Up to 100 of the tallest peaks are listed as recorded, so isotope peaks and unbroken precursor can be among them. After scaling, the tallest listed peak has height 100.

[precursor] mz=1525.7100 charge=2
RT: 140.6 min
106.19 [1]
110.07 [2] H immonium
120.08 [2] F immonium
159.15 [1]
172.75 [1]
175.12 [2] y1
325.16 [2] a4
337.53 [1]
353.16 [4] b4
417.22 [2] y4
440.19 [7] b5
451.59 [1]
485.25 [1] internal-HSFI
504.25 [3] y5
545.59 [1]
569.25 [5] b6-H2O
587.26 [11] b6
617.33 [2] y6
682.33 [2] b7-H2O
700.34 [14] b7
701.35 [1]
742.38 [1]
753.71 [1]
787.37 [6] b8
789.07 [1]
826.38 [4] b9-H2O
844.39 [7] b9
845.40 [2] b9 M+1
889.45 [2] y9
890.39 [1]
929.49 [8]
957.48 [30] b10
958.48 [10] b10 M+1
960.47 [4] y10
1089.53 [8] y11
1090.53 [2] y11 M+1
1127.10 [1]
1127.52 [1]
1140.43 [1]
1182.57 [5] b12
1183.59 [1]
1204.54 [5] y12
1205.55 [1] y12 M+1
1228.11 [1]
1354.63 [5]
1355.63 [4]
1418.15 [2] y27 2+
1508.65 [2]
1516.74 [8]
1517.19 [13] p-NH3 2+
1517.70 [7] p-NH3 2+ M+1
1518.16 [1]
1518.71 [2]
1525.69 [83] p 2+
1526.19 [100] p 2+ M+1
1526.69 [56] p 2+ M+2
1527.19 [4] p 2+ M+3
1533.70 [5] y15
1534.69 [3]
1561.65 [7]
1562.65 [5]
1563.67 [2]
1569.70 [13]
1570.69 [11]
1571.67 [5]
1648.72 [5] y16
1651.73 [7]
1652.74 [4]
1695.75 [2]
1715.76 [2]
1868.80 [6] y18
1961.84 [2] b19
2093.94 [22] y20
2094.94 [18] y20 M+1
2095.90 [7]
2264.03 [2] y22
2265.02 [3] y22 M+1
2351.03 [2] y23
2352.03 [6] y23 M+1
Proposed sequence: SGAHSFISGLPQGYDTEVDEAGSQLSGGQR
Reliability: very high
Precursor mass error: +1.3 ppm
Share of listed intensity explained: 81%
Backbone bonds with an ion: 19 of 29
Source protein: Antigen peptide transporter 1 (TAP1, Q03518)
Protein's organism: Homo sapiens
Residues the ladder does not order: S1-A3, P11-Q12, G13-Y14, T16-V18, G22-Q24, G27-Q29

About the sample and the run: The sample material stems from Homo sapiens. Experimental condition: material: formalin-fixed paraffin-embedded tumor tissue; clinical group: diffuse large B-cell lymphoma; mixed: patient tumor and super-SILAC cell line standard; extract: tryptic peptides, strong anion exchange fractionation. The protease used was trypsin. Ion dissociation was performed by HCD.